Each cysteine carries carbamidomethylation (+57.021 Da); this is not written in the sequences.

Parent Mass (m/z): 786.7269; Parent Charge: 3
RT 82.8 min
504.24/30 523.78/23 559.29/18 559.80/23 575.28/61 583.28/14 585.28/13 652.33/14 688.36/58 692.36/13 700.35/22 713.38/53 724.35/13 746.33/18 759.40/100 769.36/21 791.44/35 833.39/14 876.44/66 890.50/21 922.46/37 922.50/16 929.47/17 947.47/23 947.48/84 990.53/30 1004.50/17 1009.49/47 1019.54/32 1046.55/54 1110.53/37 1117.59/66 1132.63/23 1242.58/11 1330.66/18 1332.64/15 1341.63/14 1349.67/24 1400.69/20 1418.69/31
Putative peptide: LPSLTNSYAVAMTSYALANENK (confident)
Modifications: none; Intensity explained: 63%; Cleavages seen: 12 of 21; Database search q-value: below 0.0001; Precursor neutral mass: 2357.159 Da; Stretches of unproven order: L1-S7, N19-K22
Fragment matches: {"y4+": 504.24, "y5+": 575.28, "y6+": 688.36, "b7+": 713.38, "y7+": 759.40, "b8+": 876.44, "y8+": 922.46, "b9-H2O+": 929.47, "b9+": 947.48, "y9+": 1009.49, "b10+": 1046.55, "y10+": 1110.53, "b11+": 1117.59, "b13-NH3+": 1332.64, "b13+": 1349.67, "b14-H2O+": 1418.69}

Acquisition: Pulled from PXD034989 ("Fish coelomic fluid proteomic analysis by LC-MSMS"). Digestion enzyme: trypsin. Source instrument: timsTOF Pro.